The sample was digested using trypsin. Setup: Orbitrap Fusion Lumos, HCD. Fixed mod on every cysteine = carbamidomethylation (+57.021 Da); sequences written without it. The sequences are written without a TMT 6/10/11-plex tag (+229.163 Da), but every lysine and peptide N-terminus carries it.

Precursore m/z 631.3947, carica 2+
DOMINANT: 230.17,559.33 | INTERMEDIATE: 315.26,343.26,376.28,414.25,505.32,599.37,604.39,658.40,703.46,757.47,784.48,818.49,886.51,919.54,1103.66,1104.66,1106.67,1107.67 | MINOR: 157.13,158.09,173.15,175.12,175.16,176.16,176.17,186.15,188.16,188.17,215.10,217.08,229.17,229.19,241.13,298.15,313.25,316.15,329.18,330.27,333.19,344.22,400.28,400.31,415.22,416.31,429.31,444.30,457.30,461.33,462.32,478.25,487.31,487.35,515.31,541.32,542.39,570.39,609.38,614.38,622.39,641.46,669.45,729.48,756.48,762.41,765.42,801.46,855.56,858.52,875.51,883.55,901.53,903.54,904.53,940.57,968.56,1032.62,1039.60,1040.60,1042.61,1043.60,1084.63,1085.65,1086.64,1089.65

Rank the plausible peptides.
ITDVVEK
Match probability: 99%

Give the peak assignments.
internal DV	215.10
internal TD	217.08
intact tag	230.17
a1	315.26
internal TDV	316.15
b1	343.26
y1	376.28
internal TDVV	415.22
a2	416.31
b2	444.30
y2-H2O	487.31
y2	505.32
b3-H2O	541.32
b3	559.33
y3	604.39
prec-H2O^2	622.39
b4	658.40
y4	703.46
a5	729.48
b5	757.47
y5-NH3	801.46
y5	818.49
a6	858.52
b6	886.51
y6-H2O	901.53
y6	919.54

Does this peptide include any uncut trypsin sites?
Zero missed sites.

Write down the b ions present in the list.
b1, b2, b3, b4, b5 and b6.

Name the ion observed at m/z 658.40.
m/z 658.40 is b4: the first 4 residues (ITDV), charge 1+.